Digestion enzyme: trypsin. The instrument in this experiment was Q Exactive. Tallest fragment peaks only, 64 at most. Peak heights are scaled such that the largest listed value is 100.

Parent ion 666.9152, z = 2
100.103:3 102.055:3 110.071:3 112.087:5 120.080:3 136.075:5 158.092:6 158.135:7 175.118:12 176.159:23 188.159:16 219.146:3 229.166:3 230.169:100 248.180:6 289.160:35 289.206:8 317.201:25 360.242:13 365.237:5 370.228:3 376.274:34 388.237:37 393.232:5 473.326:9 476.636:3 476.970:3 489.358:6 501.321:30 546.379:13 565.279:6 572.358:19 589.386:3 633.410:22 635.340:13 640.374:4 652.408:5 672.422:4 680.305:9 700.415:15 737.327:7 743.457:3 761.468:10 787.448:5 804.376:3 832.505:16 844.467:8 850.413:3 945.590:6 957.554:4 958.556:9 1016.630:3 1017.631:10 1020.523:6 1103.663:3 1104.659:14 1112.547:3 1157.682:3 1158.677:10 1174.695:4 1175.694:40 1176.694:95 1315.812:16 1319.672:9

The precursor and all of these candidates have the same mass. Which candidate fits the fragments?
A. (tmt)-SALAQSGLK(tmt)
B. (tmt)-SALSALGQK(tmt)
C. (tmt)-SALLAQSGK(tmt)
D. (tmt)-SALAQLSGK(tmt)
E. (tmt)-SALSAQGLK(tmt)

(A)
Matching b and y ions: 16 for A, 8 for B, 8 for C, 12 for D and 12 for E.

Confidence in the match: confident
Fragment ions:
* 230.169 = cleaved tag
* 289.206 = a1
* 317.201 = b1
* 360.242 = a2
* 370.228 = b2-H2O
* 376.274 = y1
* 388.237 = b2
* 473.326 = a3
* 489.358 = y2
* 501.321 = b3
* 546.379 = y3
* 572.358 = b4
* 633.410 = y4
* 672.422 = a5
* 700.415 = b5
* 743.457 = y5-H2O
* 761.468 = y5
* 787.448 = b6
* 832.505 = y6
* 844.467 = b7
* 945.590 = y7
* 957.554 = b8
* 1016.630 = y8